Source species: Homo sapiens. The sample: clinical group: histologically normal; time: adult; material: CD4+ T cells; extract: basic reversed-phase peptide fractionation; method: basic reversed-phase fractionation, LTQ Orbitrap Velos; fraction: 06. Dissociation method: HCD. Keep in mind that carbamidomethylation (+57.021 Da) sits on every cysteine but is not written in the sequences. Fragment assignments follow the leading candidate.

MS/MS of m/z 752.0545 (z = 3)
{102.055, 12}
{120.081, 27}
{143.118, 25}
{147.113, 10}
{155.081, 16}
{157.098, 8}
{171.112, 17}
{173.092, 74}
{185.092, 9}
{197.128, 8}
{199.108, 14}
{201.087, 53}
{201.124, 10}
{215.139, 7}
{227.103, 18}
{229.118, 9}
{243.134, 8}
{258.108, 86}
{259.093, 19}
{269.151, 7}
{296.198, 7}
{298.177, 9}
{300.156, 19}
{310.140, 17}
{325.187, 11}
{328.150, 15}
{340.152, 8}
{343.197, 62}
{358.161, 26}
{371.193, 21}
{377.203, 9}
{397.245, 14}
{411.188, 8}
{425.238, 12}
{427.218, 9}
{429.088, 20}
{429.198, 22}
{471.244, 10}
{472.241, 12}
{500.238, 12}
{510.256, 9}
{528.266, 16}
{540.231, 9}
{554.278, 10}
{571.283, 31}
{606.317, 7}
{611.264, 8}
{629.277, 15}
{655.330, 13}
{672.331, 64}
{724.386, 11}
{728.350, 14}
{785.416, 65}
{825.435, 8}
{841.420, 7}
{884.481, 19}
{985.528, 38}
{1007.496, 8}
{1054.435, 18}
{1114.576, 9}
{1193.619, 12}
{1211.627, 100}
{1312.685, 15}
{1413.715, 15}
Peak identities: immonium E = 102.055; GL-CO internal = 143.118; y1 = 147.113; GL internal = 171.112; a2 = 173.092; LT-H2O internal = 197.128; TP internal = 199.108; b2 = 201.087; TV internal = 201.124; LT internal = 215.139; PE internal = 227.103; EV internal = 229.118; LE internal = 243.134; b3 = 258.108; EE internal = 259.093; EGL internal = 300.156; TPE-H2O internal = 310.140; TPE internal = 328.150; EEV-H2O internal = 340.152; a4 = 343.197; EEV internal = 358.161; b4 = 371.193; y3 = 377.203; PETV internal = 427.218; EGLE internal = 429.198; LEEV internal = 471.244; a5 = 472.241; b5 = 500.238; y5 = 571.283; y11(2+) = 606.317; b6-H2O = 611.264; b6 = 629.277; y6 = 672.331; b7 = 728.350; y7 = 785.416; y8 = 884.481; y9 = 985.528; y10 = 1114.576; y11-H2O = 1193.619; y11 = 1211.627; y12 = 1312.685; y13 = 1413.715
Likeliest peptide: AEGLEEVLTTPETVLTGHTEK [0.99]
Molecular formula: C97H160N24O37
Matched intensity: 80%
Bonds covered: 17 of 20
Taxon: Homo sapiens
Precursor neutral mass: 2253.142 Da